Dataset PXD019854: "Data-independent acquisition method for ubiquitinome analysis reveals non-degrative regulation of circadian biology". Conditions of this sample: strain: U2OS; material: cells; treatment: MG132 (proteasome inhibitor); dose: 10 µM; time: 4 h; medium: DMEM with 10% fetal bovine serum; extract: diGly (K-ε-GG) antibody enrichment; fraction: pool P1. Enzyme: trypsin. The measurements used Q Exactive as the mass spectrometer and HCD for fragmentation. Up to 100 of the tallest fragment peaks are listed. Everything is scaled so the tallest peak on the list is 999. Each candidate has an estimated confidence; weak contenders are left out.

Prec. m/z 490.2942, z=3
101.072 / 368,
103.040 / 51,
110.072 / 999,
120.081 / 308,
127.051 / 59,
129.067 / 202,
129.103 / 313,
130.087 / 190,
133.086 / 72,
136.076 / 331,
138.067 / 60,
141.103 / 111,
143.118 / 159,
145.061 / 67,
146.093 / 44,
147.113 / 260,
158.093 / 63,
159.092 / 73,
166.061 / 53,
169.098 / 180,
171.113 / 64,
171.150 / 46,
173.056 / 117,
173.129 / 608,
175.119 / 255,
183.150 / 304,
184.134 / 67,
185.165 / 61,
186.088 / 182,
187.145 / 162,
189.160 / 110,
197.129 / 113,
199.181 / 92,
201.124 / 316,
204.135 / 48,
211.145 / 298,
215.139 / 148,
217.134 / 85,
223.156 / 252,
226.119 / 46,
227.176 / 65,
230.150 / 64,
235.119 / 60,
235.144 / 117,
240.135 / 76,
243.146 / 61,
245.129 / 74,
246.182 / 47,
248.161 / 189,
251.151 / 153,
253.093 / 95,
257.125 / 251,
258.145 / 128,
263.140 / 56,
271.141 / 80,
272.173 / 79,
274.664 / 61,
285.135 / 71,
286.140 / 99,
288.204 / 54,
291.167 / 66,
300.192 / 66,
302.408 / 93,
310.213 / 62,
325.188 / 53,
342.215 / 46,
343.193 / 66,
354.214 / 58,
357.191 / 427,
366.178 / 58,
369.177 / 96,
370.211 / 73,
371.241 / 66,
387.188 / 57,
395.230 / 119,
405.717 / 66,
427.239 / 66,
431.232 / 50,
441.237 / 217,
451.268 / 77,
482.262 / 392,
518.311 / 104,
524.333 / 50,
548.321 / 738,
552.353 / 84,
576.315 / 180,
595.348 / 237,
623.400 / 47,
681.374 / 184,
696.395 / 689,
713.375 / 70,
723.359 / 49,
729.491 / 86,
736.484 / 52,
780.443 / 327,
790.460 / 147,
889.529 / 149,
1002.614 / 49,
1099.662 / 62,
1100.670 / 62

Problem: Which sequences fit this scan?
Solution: AGQLPLVK(gg)PYLR
Estimated confidence: high

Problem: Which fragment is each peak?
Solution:
m/z 101.072: a2
m/z 129.067: b2
m/z 136.076: immonium Y
m/z 158.093: y1-NH3
m/z 175.119: y1
m/z 257.125: b3
m/z 274.664: y4++
m/z 288.204: y2
m/z 342.215: a4
m/z 370.211: b4
m/z 451.268: y3
m/z 548.321: y4
m/z 790.460: y5
m/z 889.529: y6
m/z 1002.614: y7
m/z 1099.662: y8
m/z 1100.670: y8 M+1
Likely co-fragmented peptide: DGLTISFTK/2 at m/z 491.27, with y1 147.113, b2 173.056, y2 248.161, b3 286.140, b4 387.188, y3 395.230, y4 482.262, y5 595.348, y6 696.395